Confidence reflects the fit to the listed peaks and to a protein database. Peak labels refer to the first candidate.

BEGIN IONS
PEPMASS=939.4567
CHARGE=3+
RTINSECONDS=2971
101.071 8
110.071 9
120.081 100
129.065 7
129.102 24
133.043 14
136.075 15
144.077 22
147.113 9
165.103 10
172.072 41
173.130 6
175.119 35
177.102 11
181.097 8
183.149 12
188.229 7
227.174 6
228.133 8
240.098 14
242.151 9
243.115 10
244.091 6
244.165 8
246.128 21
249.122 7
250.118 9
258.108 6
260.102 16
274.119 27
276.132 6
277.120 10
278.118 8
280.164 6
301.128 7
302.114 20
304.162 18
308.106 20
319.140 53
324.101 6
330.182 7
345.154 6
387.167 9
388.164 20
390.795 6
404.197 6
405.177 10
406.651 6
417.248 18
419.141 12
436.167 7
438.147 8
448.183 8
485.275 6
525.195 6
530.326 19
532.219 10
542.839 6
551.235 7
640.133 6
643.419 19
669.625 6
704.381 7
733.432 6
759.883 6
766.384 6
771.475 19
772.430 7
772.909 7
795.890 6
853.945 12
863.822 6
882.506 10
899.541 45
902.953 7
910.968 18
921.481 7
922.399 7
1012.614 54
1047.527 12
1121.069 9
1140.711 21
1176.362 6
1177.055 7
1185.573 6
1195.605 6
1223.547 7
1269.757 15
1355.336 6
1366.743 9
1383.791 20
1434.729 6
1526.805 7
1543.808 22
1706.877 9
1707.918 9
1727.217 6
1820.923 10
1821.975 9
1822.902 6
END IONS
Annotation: imm. F 120.081, y8 1012.614, b3 319.140, y7 899.541, b2 172.072, y1 175.119, y12 1543.808, a2 144.077, y9 1140.711, int FC[Carbamidomethyl] 308.106, y11 1383.791, b3-17 302.114, int C[Carbamidomethyl]IN 388.164, y4 530.326, y6 771.475, y5 643.419, y3 417.248, y2 304.162, y14(2+) 910.968, imm. Y 136.075, y10 1269.757, int EQ-18 240.098, imm. C(cam) 133.043, y16(2+) 1047.527, y13(2+) 853.945, y14 1820.923, int FE 277.120, y7-17 882.506, int C[Carbamidomethyl]NEK 532.219, int FEQ 405.177, y13 1706.877, y11-17 1366.743, int LQ 242.151, int FEQ-18 387.167, y17(2+) 1121.069, int IN 228.133, int NYC[Carbamidomethyl] 438.147, b4 448.183, imm. Q 101.071, y12(2+) 772.430, int QFC[Carbamidomethyl] 436.167, int FE-28 249.122, b3-18 301.128, y12-17 1526.805, int EQ 258.108, int LL 227.174, int QF 276.132, int YC[Carbamidomethyl] 324.101, int NEKL 485.275, int NE 244.091
Candidate sequences:
#1 NGFEQFC[Carbamidomethyl]INYC[Carbamidomethyl]NEKLQQLLIER 99%
Mods: carbamidomethylation on C7 and carbamidomethylation on C11
Theoretical neutral mass: 2815.3422 Da
Precursor mass error: +2.2 ppm
Matched intensity: 67%
Precursor neutral mass: 2815.348 Da
Stretches of unproven order: N1-G2, C7-I8

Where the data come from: Sample conditions: run type: standard. The fragments were produced by HCD. No biological sample was used; the peptides were synthesised.